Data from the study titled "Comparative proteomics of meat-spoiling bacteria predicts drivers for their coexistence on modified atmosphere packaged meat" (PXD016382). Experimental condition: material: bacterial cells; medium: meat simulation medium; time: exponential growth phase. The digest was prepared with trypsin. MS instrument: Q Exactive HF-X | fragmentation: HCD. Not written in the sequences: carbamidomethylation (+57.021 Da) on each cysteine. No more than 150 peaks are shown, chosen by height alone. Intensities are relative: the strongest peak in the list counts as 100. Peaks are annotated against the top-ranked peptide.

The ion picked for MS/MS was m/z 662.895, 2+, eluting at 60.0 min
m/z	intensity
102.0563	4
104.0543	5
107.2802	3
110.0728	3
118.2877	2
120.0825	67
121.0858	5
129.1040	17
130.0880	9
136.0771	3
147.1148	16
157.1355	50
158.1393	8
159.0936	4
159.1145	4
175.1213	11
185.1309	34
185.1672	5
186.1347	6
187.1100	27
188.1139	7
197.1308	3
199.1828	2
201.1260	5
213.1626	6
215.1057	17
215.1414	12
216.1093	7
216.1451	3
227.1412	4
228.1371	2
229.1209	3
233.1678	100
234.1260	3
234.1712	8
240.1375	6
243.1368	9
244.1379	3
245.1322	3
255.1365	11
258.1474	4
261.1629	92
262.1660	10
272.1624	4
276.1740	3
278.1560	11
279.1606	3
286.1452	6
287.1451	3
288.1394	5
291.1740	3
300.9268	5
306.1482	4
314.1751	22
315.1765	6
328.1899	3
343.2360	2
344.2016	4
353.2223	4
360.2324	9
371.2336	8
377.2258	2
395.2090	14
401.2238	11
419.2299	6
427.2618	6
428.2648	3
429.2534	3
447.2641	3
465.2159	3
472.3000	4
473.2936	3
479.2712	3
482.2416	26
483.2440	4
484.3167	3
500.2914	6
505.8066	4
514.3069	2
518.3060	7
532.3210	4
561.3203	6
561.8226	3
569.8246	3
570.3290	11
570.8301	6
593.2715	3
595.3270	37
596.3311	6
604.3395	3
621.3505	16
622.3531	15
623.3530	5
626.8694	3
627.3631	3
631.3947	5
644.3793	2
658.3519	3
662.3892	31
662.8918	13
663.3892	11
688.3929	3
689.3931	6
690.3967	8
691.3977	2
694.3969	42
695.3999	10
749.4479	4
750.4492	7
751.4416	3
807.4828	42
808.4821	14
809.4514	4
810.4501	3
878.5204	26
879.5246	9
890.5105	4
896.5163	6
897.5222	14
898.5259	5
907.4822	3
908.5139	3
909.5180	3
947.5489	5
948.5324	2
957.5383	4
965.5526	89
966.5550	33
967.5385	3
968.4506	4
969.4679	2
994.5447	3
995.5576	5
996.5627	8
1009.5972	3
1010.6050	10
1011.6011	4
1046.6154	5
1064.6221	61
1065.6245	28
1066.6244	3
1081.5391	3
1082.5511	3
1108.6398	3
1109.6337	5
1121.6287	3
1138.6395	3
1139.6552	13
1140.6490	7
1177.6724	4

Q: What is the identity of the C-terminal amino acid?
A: R = arginine.

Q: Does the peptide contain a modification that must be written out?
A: No.

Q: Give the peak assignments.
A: imm F at 120.08, imm F iso1 at 121.09, imm Y at 136.08, internal AL-CO at 157.14, internal AL-CO iso1 at 158.14, internal VS-CO at 159.11, y1 at 175.12, internal AL at 185.13, internal LV-CO at 185.17, internal AL iso1 at 186.13, internal VS at 187.11, internal VS iso1 at 188.11, internal LS at 201.13, internal LV at 213.16, a2 at 233.17, a2 iso1 at 234.17, internal VSA-H2O at 240.14, internal VSA at 258.15, b2 at 261.16, b2 iso1 at 262.17, internal SAL at 272.16, b3 at 360.23, internal LVSA at 371.23, y3 at 395.21, b4-H2O at 429.25, b4 at 447.26, y4-NH3 at 465.22, y4 at 482.24, y4 iso1 at 483.24, b5-H2O at 500.29, b5 at 518.31, y5 at 595.33, y5 iso1 at 596.33, b6 at 631.39, prec²⁺ at 662.89, prec²⁺ iso1 at 663.39, y6 at 694.40, y6 iso1 at 695.40, y7 at 807.48, y7 iso1 at 808.48, y8 at 878.52, y8 iso1 at 879.52, y9-H2O at 947.55, y9-NH3 at 948.53, y9 at 965.55, y9 iso1 at 966.56, y10-H2O at 1046.62, y10 at 1064.62, y10 iso1 at 1065.62, y10 iso2 at 1066.62

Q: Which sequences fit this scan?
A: FLVSALVLSGYR
Reliability: 99%

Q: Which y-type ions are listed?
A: y1, y3, y4, y5, y6, y7, y8, y9 and y10.

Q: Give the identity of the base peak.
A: The m/z 233.1678 peak is a2, meaning the first 2 residues (FL), charge 1+, minus CO.

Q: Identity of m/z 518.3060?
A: The identity of the m/z 518.3060 peak is b5: the first 5 residues (FLVSA), charge 1+.

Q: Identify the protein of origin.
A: Uncharacterized protein (RAK27_06285, A0AAW9JXA3, Carnobacterium maltaromaticum), residues 13 to 24.